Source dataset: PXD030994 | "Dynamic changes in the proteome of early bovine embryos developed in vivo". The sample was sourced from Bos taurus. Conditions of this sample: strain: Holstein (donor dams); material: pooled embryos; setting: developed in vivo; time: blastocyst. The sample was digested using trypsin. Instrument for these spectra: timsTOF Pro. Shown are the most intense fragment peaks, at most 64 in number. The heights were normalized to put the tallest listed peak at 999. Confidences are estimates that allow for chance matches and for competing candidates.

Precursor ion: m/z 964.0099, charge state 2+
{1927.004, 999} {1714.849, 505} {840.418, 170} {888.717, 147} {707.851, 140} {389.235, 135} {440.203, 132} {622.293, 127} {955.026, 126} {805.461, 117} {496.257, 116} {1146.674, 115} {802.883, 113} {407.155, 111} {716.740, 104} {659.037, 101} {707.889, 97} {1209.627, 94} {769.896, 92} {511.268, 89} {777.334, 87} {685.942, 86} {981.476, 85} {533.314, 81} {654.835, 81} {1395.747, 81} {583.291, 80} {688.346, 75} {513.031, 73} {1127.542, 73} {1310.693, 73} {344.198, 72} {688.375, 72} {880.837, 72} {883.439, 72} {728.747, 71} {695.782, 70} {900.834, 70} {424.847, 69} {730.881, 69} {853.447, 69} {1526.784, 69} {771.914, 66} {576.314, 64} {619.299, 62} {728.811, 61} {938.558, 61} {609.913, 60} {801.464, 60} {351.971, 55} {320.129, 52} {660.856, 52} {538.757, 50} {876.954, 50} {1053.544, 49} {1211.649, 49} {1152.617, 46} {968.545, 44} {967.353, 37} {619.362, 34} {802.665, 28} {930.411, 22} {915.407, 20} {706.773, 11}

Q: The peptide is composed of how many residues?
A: The peptide is 18 residues long.

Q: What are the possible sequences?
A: VISTMSVGVDHLALDEIK, probability 99%

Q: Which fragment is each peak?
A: 389.235 [y3], 688.375 [y6], 801.464 [y7], 1053.544 [y9], 1152.617 [y10], 1209.627 [y11], 1395.747 [y13], 1526.784 [y14], 1714.849 [y16], 619.299 [b6], 1310.693 [b13], 769.896 [b15++], 955.026 [precursor-H2O++], 1927.004 [precursor], 407.155 [STMS internal]

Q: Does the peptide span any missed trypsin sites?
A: None were missed.